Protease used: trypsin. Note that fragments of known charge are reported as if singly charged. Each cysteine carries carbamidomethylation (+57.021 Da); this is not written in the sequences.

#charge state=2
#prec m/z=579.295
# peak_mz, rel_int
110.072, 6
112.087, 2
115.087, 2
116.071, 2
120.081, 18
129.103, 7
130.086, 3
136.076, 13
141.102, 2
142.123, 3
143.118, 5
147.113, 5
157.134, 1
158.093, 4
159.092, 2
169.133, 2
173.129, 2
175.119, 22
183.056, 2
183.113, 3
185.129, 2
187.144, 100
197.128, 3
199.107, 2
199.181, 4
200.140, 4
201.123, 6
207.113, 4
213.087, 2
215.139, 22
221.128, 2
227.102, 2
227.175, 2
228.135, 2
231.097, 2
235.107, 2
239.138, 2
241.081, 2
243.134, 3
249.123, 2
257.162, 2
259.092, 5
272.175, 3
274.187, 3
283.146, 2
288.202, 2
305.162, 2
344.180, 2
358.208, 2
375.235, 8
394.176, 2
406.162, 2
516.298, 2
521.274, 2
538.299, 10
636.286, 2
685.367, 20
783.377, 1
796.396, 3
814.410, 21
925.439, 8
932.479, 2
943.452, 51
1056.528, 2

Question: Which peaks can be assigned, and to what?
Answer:
112.087 immonium R-NH3
120.081 immonium F
136.076 immonium Y
158.093 y1-NH3+
173.129 int(TV-CO)
175.119 y1+
183.113 int(TV-H2O)
187.144 a2+
197.128 b2-H2O+
201.123 int(TV)
215.139 b2+
231.097 int(EE-CO)
241.081 int(EE-H2O)
243.134 int(LE)
257.162 y2-NH3+
259.092 int(EE)
274.187 y2+
344.180 b3+
358.208 y3-NH3+
375.235 y3+
406.162 int(EEF)
521.274 y4-NH3+
538.299 y4+
685.367 y5+
796.396 y6-H2O+
814.410 y6+
925.439 y7-H2O+
943.452 y7+
1056.528 y8+

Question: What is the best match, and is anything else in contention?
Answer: TLEEFYTVR
Probability correct: 99%

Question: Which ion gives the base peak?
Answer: Ion a2+ is the peak at m/z 187.144: the first 2 residues (TL), charge 1+, minus CO.

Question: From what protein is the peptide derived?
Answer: ubiquitinyl hydrolase 1 (LOC118275880, A0A9R0DQ80, Spodoptera frugiperda), residues 1908 to 1916 (other genes whose proteins hold it: 2).

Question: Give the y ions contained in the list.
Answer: y1, y2, y3, y4, y5, y6, y7 and y8.

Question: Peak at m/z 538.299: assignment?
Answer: The annotation at m/z 538.299 is y4+, which stands for the last 4 residues (YTVR), charge 1+.